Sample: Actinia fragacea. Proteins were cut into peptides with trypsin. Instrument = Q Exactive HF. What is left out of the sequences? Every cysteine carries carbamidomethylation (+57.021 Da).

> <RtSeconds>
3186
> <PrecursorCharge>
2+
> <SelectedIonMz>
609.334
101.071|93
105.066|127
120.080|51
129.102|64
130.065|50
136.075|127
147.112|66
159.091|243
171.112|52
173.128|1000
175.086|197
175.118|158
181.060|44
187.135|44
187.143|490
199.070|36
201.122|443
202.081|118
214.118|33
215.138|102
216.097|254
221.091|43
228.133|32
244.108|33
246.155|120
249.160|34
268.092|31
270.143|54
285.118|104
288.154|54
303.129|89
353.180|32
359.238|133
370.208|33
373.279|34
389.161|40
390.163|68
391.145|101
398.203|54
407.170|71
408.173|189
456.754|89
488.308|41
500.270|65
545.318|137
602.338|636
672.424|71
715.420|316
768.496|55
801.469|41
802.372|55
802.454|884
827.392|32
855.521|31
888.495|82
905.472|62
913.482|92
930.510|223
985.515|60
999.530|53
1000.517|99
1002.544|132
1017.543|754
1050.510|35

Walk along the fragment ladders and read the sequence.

Neutral mass 1216.653 Da (precursor m/z 609.334, 2+).

y series (read from the C-terminus; start 19.018, water plus a proton):
y1 175.118: +156.100 = R
y2 246.155: +71.037 = A
y3 359.238: +113.083 = L/I
y4 545.318: +186.080 = W
y5 602.338: +57.020 = G
y6 715.420: +113.082 = L/I
y7 802.454: +87.034 = S
y8 930.510: +128.056 = Q
y9 1017.543: +87.033 = S
From the end of the y ladder to the whole peptide (MH+): 200.12 = perhaps L/I + S, or T + V (order unknown)

Here is the b series, read from the N-terminus and starting from a proton (1.007):
b2 201.122: +200.115 = perhaps L/I + S, or T + V (order unknown)
b3 288.154: +87.032 = S

Sequence with mass gaps: <200.115>SQSLGWLAR. Each L may be isoleucine.

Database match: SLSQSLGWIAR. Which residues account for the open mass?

SL accounts for the 200.115 gap (calc. 200.116).
Total: 1216.656 Da calculated, 1216.653 Da from the precursor.

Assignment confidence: 0.99
Peak assignments: Imm-Q at 101.071, Imm-W at 159.091, int(LG) at 171.112, a2 at 173.128, y1 at 175.118, b2 at 201.122, int(SQ) at 216.097, int(GW) at 244.108, y2 at 246.155, b3-H2O at 270.143, int(SQS-H2O) at 285.118, b3 at 288.154, int(SQS) at 303.129, y3 at 359.238, b4-H2O at 398.203, y8-H2O++ at 456.754, y9-H2O++ at 500.270, y4 at 545.318, y5 at 602.338, y6 at 715.420, y7 at 802.454, y8-NH3 at 913.482, y8 at 930.510, y9-H2O at 999.530, y9-NH3 at 1000.517, y9 at 1017.543